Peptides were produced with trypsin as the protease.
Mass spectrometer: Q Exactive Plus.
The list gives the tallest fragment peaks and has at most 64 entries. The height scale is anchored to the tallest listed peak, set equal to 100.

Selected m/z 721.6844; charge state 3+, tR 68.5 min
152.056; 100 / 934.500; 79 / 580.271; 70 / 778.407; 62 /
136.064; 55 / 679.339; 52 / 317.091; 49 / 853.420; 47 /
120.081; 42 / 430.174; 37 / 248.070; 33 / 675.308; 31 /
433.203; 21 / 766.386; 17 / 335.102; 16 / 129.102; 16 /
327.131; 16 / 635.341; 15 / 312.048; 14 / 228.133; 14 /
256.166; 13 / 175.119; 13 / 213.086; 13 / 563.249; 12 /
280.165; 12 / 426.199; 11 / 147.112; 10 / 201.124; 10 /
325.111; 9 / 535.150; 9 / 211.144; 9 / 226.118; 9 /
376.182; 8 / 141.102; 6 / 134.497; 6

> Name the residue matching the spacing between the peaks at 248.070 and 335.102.
A residue mass of 87.032, that of serine (S), matches the observed gap of 87.032.

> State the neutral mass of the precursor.
Subtract 1.00728 from the m/z and multiply the result by 3: 2162.031 Da.

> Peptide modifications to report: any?
Affirmative: carbamylation on the N-terminus and oxidation on M2.

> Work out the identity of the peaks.
147.112 = y1 +K, 376.182 = y3 +ND, 433.203 = y4 +G, 580.271 = y5 +F, 679.339 = y6 +V, 778.407 = y7 +V, 934.500 = y9 +GV, 248.070 = b2 +[Carbamyl]-GM[Oxidation], 335.102 = b3 +S, 675.308 = b6 +LNL, 129.102 = y1-H2O, 563.249 = y5-NH3, 317.091 = b3-H2O, 430.174 = b4-H2O, 201.124 = internal-SL, 213.086 = internal-PD, 228.133 = internal-LN, 256.166 = internal-VGV, 327.131 = internal-PDN, 426.199 = internal-PDNV, 120.081 = imm(F)

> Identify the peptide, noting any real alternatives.
* [Carbamyl]-GM[Oxidation]SLNLEPDNVGVVVFGNDK: 90%

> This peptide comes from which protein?
ATP synthase F(1) complex subunit alpha, mitochondrial (ATP5F1A, P25705), residues 104 to 123.

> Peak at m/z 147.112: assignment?
The peak at m/z 147.112 is the ion y1, which here means the last residue (K), charge 1+.